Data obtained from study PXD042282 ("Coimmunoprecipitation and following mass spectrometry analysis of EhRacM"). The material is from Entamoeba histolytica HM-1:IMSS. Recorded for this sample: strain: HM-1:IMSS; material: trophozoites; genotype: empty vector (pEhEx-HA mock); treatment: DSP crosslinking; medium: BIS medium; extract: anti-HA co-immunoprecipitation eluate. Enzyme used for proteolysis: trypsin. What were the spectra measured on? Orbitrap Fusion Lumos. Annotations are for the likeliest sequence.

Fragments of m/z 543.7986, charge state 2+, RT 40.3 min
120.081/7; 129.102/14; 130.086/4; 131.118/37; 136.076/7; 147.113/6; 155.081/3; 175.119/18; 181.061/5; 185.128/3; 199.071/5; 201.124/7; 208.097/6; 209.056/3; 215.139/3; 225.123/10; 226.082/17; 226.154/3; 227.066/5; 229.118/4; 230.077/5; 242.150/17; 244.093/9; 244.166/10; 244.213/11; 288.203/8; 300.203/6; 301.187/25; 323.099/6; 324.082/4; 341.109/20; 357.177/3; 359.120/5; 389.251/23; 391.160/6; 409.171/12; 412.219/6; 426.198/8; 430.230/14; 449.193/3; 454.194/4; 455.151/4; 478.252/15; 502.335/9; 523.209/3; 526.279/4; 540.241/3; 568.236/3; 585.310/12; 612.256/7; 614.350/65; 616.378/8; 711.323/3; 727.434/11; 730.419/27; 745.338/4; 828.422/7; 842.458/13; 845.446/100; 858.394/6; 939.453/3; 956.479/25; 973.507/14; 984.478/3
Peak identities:
ion	m/z
y1	175.119
y2	288.203
y3	389.251
y4	502.335
y5	616.378
y6	730.419
y7	845.446
y8	973.507
b2	242.150
b3	357.177
y7-NH3	828.422
y8-NH3	956.479
y8-H2O++	478.252
b2-NH3	225.123
b4-NH3	454.194
b5-NH3	568.236
int. IT	215.139
int. DN	230.077
Best candidate: LQDNNITIR 0.99
PTMs: none | Calculated monoisotopic mass: 1085.5829 Da | Error: -0.3 ppm | Intensity explained: 42% | Taxon: Entamoeba histolytica | Residues whose order the peaks leave open: none
Probable co-eluting peptide: ENDIAIEGPK (2+), giving y1 147.113, b2 244.093, y2 244.166, y3 301.187, b3 359.120, y4 430.230, y6 614.350, y7 727.434, y8 842.458